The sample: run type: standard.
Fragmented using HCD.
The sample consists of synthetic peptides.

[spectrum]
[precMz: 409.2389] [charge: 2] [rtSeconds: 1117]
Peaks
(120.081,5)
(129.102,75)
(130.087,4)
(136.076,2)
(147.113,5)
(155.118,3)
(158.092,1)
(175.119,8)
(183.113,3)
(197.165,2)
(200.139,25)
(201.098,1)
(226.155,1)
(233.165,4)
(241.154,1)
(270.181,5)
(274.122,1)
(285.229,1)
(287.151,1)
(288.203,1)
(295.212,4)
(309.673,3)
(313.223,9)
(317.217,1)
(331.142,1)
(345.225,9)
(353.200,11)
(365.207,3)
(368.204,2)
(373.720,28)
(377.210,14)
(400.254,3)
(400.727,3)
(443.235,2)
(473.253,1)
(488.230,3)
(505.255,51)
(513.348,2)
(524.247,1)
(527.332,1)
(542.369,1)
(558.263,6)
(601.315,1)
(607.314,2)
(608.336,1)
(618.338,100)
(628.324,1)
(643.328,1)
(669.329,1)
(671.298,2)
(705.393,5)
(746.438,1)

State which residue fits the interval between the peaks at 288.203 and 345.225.
The residue matching the gap of 57.022 is glycine (G), residue mass 57.021.

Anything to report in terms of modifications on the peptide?
Yes. The peptide carries the following: carbamidomethylation on C4.

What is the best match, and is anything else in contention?
AKIC[Carbamidomethyl]GLR (very strong)

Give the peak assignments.
175.119,y1
288.203,y2
345.225,y3
505.255,y4
618.338,y5
309.673,y5++
746.438,y6
373.720,y6++
200.139,b2
313.223,b3
473.253,b4
158.092,y1-NH3
488.230,y4-NH3
601.315,y5-NH3
365.207,y6-NH3++
183.113,b2-NH3
295.212,b3-H2O
285.229,a3
400.727,parent-NH3++
274.122,internal IC[Carbamidomethyl]
331.142,internal IC[Carbamidomethyl]G

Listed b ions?
b2, b3 and b4.

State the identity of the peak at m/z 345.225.
m/z 345.225 is y3: the last 3 residues (GLR), charge 1+.

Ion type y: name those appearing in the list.
y1, y2, y3, y4, y5 and y6.